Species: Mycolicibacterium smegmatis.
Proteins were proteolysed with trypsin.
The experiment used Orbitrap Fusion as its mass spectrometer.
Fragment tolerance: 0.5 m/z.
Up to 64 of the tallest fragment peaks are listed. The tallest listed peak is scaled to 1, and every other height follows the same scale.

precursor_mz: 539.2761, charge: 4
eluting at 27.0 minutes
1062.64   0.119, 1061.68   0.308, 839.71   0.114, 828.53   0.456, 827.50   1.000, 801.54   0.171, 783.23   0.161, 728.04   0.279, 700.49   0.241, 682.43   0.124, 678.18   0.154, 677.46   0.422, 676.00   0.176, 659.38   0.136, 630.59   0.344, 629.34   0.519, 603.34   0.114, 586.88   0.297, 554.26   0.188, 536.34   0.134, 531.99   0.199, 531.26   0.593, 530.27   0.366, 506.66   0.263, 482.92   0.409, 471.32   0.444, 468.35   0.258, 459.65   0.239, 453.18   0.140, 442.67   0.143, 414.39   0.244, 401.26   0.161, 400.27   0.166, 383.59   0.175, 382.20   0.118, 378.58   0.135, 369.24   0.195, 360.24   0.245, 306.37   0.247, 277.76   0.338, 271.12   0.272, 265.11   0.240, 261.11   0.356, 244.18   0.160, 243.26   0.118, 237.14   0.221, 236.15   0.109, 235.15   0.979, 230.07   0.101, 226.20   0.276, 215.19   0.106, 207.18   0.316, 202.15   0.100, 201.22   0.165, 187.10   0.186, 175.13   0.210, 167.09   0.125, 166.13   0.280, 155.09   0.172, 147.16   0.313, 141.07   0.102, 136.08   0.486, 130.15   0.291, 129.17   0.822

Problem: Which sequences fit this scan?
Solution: KAAEATGATYEPHPAEAVVNK
Chance of being right: 99%

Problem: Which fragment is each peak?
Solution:
* 129.17 = y1-H2O
* 136.08 = immonium Y
* 147.16 = y1
* 243.26 = a3 or y2-H2O
* 244.18 = y2-NH3
* 261.11 = y2
* 271.12 = b3
* 360.24 = y3
* 382.20 = b4-H2O
* 400.27 = b4
* 414.39 = y8(2+)
* 453.18 = b5-H2O
* 471.32 = b5
* 482.92 = b10(2+)
* 530.27 = y5
* 531.26 = y10(2+)
* 554.26 = b6-H2O
* 586.88 = b12-H2O(2+) or y11-H2O(2+)
* 629.34 = b7
* 659.38 = y6
* 677.46 = y12(2+)
* 682.43 = b8-H2O
* 700.49 = b8
* 728.04 = y13(2+)
* 801.54 = b9
* 827.50 = y8
* 828.53 = y8 isotope
* 1061.68 = y10
* 1062.64 = y10 isotope

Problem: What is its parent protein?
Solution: 3-hydroxyacyl-CoA dehydrogenase (MSMEG_5720, A0R465), residues 569 to 589.

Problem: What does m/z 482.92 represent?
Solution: What appears at m/z 482.92 is b10(2+), namely the first 10 residues (KAAEATGATY), charge 2+.

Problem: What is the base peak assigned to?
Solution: That's y8 at m/z 827.50, in other words the last 8 residues (PAEAVVNK), charge 1+.